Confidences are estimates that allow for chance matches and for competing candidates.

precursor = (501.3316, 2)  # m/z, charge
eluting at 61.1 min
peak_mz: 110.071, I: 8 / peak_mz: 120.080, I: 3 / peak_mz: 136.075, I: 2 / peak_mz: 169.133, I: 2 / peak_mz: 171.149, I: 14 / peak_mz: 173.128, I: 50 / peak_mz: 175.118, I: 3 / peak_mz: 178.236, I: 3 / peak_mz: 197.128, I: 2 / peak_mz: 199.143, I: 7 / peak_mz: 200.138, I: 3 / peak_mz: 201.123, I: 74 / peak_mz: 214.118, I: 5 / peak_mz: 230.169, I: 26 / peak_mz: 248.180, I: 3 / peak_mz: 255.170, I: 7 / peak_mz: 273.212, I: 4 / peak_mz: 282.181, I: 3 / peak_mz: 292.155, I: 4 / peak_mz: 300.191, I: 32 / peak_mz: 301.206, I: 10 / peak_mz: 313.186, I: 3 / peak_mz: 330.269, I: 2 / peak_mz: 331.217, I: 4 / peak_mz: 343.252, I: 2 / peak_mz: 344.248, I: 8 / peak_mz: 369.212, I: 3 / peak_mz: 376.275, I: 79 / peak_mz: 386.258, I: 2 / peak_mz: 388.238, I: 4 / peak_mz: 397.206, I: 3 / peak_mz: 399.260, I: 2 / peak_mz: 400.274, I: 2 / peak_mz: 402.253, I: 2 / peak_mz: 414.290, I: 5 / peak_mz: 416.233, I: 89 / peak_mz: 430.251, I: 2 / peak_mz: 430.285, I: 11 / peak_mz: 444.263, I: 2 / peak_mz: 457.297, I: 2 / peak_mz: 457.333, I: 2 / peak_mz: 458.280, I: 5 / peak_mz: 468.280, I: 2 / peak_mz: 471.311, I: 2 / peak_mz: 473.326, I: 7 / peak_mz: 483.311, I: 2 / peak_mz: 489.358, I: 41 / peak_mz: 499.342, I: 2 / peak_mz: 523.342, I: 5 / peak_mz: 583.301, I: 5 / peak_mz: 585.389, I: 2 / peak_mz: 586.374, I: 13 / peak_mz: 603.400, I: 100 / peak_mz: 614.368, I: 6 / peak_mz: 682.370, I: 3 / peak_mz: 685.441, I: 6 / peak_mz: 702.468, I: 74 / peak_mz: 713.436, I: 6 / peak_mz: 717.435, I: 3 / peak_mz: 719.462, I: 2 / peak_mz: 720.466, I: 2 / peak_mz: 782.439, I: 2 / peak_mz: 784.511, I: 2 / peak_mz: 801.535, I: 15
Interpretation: SLVVNLK[TMT6plex] 0.98
Modified residues: a TMT 6/10/11-plex tag on K7
Formula: C43[13C]4H85N10[15N]O12
Monoisotopic mass: 1000.6484 Da
Error: +0.3 ppm
Share of listed intensity explained: 68%
Species: Felis catus
Measured neutral mass: 1000.649 Da
Peak assignments:
ion	m/z
y_3	603.400
y_1	376.275
b_2	201.123
y_4	702.468
a_2	173.128
y_2	489.358
b_3	300.191
cleaved tag	230.169
y_5	801.535
int(VV-CO)	171.149
y_3-NH3	586.374
int(VV)	199.143
y_4-NH3	685.441
int(VN)	214.118
int(VVN)	313.186
b_3-H2O	282.181
b_4	399.260
y_5-NH3	784.511
y_3-H2O	585.389

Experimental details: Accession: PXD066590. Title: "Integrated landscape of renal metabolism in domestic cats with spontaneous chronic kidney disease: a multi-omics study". Species sampled: Felis catus. Conditions of this sample: material: kidney cortex. For digestion, trypsin was used. The instrument was Orbitrap Fusion Lumos.